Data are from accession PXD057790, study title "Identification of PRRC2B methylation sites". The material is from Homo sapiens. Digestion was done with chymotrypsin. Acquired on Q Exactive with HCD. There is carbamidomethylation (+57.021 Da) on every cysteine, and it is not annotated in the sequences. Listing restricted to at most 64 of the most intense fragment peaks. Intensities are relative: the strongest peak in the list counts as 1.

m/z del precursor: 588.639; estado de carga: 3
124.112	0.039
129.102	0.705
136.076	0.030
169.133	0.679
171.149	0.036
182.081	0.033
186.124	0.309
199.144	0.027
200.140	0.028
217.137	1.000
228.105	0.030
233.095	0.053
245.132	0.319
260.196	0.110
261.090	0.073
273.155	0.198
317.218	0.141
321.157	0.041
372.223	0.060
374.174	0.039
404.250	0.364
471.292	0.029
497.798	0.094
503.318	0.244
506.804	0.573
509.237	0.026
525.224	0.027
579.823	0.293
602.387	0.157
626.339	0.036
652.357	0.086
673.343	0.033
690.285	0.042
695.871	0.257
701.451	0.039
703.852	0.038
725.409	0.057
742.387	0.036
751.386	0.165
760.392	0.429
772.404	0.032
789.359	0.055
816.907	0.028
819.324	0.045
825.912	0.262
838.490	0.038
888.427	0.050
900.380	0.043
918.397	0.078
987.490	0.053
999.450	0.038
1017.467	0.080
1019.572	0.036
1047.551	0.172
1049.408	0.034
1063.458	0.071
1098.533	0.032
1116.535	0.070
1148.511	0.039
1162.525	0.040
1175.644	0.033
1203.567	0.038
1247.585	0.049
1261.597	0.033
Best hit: IMESGAKGCEVVVSGKL 0.99
Modified residues: only the fixed ones | Chemical formula: C74H130N20O25S2 | Intensity explained: 57% | Cleavages seen: 13 of 16 | From protein: Small ribosomal subunit protein uS3 (RPS3, P23396) | Organism: Homo sapiens | Measured neutral mass: 1762.895 Da
Explained peaks: 260.196 [y2] | 317.218 [y3] | 404.250 [y4] | 503.318 [y5] | 602.387 [y6] | 701.451 [y7] | 1047.551 [y10] | 1175.644 [y11] | 652.357 [y13++] | 695.871 [y14++] | 760.392 [y15++] | 825.912 [y16++] | 245.132 [b2] | 374.174 [b3] | 1063.458 [b10] | 1162.525 [b11] | 1261.597 [b12] | 816.907 [b16++] | 751.386 [y15-H2O++] | 217.137 [a2] | 171.149 [int. VV-CO] | 186.124 [int. KG] | 199.144 [int. VV] | 200.140 [int. AK] | 233.095 [int. ME-CO] | 261.090 [int. ME] | 273.155 [int. SGK] | 372.223 [int. VSGK]